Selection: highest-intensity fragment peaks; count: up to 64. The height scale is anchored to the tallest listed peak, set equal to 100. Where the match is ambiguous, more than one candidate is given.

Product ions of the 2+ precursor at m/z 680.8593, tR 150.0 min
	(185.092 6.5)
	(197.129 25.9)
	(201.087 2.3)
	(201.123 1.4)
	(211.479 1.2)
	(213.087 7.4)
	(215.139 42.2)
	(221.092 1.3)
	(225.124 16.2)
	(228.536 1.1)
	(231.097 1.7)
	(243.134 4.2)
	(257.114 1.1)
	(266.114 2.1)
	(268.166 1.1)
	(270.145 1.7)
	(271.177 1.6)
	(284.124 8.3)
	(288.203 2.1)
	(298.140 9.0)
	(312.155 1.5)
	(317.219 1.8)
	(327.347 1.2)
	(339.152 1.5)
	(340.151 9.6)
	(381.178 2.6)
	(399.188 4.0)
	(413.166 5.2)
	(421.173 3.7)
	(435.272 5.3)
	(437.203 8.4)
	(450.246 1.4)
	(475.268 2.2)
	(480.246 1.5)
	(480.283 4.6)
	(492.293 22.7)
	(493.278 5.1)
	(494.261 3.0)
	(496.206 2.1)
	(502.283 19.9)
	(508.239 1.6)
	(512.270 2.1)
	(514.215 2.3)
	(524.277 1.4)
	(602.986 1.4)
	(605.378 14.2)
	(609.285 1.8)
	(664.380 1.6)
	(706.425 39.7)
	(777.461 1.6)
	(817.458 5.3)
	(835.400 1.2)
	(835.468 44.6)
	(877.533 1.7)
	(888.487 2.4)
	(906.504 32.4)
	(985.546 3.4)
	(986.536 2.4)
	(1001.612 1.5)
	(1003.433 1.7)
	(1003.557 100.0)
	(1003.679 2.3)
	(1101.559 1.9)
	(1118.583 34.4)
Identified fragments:
mz,ion
288.203,y2
435.272,y3
492.293,y4
605.378,y5
706.425,y6
835.468,y7
906.504,y8
1003.557,y9
502.283,y9²⁺
1118.583,y10
243.134,b2
271.177,y2-NH3
475.268,y4-NH3
817.458,y7-H2O
888.487,y8-H2O
985.546,y9-H2O
986.536,y9-NH3
493.278,y9-H2O²⁺
1101.559,y10-NH3
225.124,b2-H2O
340.151,b3-H2O
437.203,b4-H2O
508.239,b5-H2O
215.139,a2
185.092,internal DP-CO
201.087,internal AE
213.087,internal DP
231.097,internal ET
284.124,internal DPA
298.140,internal PAE
399.188,internal PAET
413.166,internal DPAE
512.270,internal PAETL
Call: EIDPAETLGFLR [0.99]
Modified residues: none
Mass error: +0.5 ppm
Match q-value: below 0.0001
Protein's organism: Chlorobaculum tepidum
Order not fixed by the main ion series: E1-I2, L11-R12

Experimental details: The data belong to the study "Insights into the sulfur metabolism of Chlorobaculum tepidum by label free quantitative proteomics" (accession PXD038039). The sample material stems from Chlorobaculum tepidum TLS. Recorded for this sample: material: whole cell lysate; time: 40 hours post incubation. Enzymatic digestion was performed using trypsin. MS/MS fragmentation: HCD.